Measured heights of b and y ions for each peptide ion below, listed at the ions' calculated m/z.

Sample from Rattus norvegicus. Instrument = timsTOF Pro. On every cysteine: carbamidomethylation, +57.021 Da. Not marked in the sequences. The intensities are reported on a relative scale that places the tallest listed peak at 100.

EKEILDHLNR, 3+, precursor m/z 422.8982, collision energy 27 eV
  880.500 / 13 y7
  865.441 / 35 b7
  767.416 / 61 y6
  728.383 / 35 b6
  654.332 / 9 y5
  539.305 / 51 y4
  505.275 / 23 y8^2
  440.754 / 88 y7^2
  433.224 / 27 b7^2
  402.246 / 100 y3
  384.212 / 61 y6^2

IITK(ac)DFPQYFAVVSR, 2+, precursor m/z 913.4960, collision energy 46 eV
  1328.663 / 31 y11
  1213.636 / 23 y10
  1148.599 / 67 b9
  1066.568 / 68 y9
  985.535 / 100 b8
  969.515 / 39 y8
  841.457 / 43 y7
  760.424 / 37 b6
  678.393 / 36 y6
  613.356 / 57 b5
  531.325 / 22 y5
  498.329 / 55 b4
  460.288 / 71 y4
  361.219 / 73 y3
  328.223 / 78 b3
  262.151 / 95 y2

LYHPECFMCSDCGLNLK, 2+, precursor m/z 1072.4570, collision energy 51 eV
  1440.538 / 27 b11
  1066.466 / 45 y9
  947.408 / 75 b7
  906.435 / 100 y8
  704.376 / 94 y6
  640.309 / 64 b5
  487.324 / 95 y4
  414.214 / 99 b3

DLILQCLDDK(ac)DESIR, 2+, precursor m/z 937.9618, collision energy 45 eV
  1533.721 / 31 y12
  1420.637 / 41 y11
  1371.646 / 59 b11
  1292.579 / 54 y10
  1132.548 / 58 y9
  1019.464 / 78 y8
  904.437 / 47 y7
  856.460 / 28 b7
  789.410 / 80 y6
  743.376 / 10 b6
  619.305 / 74 y5
  583.345 / 82 b5
  504.278 / 69 y4
  455.286 / 58 b4
  375.235 / 61 y3
  342.202 / 100 b3
  229.118 / 88 b2

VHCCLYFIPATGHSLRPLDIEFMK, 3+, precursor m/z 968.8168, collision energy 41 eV
  1334.658 / 59 y22^2
  1118.085 / 44 y19^2
  1093.496 / 60 b8
  1036.553 / 73 y18^2
  980.412 / 9 b7
  906.477 / 100 y16^2
  833.343 / 38 b6
  670.280 / 31 b5
  667.348 / 32 y5
  557.196 / 32 b4
  397.165 / 64 b3
  237.135 / 96 b2

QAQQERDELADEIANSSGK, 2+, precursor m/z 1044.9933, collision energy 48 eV
  1284.582 / 70 b11
  920.432 / 92 y9
  805.405 / 70 y8
  741.364 / 100 b6
  676.362 / 40 y7
  563.278 / 17 y6
  492.241 / 81 y5

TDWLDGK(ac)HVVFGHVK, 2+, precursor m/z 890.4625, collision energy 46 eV
  1534.744 / 43 b13
  1377.764 / 39 y12
  1264.680 / 48 y11
  1193.595 / 35 b10
  1149.653 / 96 y10
  1094.526 / 7 b9
  1092.631 / 50 y9
  995.458 / 57 b8
  922.526 / 49 y8
  785.467 / 9 y7
  686.398 / 35 y6
  631.272 / 100 b5
  587.330 / 55 y5
  516.245 / 26 b4
  440.262 / 91 y4
  403.161 / 90 b3
  383.240 / 31 y3

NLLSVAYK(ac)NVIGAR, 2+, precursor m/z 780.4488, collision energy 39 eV
  1332.763 / 17 y12
  1257.720 / 14 b11
  1219.679 / 21 y11
  1144.636 / 13 b10
  1132.647 / 31 y10
  1045.568 / 20 b9
  1033.579 / 100 y9
  962.542 / 65 y8
  931.525 / 11 b8
  799.478 / 53 y7
  761.419 / 19 b7
  629.373 / 52 y6
  598.356 / 14 b6
  527.319 / 29 b5
  515.330 / 10 y5
  428.250 / 32 b4
  416.262 / 37 y4
  341.218 / 77 b3
  303.178 / 47 y3
  246.156 / 20 y2
  228.134 / 29 b2

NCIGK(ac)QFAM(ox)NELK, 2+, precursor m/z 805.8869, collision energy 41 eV
  1336.693 / 29 y11
  1223.609 / 28 y10
  1222.534 / 16 b10
  1166.587 / 40 y9
  1108.491 / 27 b9
  996.482 / 32 y8
  961.456 / 28 b8
  890.419 / 24 b7
  868.423 / 100 y7
  743.350 / 18 b6
  721.355 / 6 y6
  650.318 / 6 y5
  615.292 / 28 b5
  503.282 / 29 y4
  445.186 / 30 b4
  389.239 / 31 y3
  388.165 / 49 b3
  275.081 / 52 b2
  260.197 / 25 y2

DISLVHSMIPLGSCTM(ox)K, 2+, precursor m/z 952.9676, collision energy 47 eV
  1476.701 / 43 y13
  1377.632 / 71 y12
  1240.573 / 29 y11
  1206.655 / 14 b11
  1153.541 / 49 y10
  1022.501 / 41 y9
  996.518 / 59 b9
  909.417 / 76 y8
  883.434 / 85 b8
  812.364 / 83 y7
  752.394 / 63 b7
  665.362 / 77 b6
  642.259 / 46 y5
  528.303 / 100 b5
  429.234 / 65 b4

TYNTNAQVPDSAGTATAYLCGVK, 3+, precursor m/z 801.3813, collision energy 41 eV
  1262.565 / 23 b12
  1211.609 / 32 y12
  1191.528 / 64 b11
  1140.572 / 19 y11
  1083.550 / 33 y10
  982.503 / 69 y9
  911.466 / 76 y8
  892.416 / 57 b8
  810.418 / 41 y7
  805.398 / 96 y16^2
  793.348 / 39 b7
  755.864 / 89 y15^2
  739.381 / 100 y6
  665.289 / 45 b6
  594.252 / 58 b5
  576.317 / 64 y5
  480.209 / 48 b4
  463.233 / 87 y4
  456.236 / 48 y8^2
  265.118 / 84 b2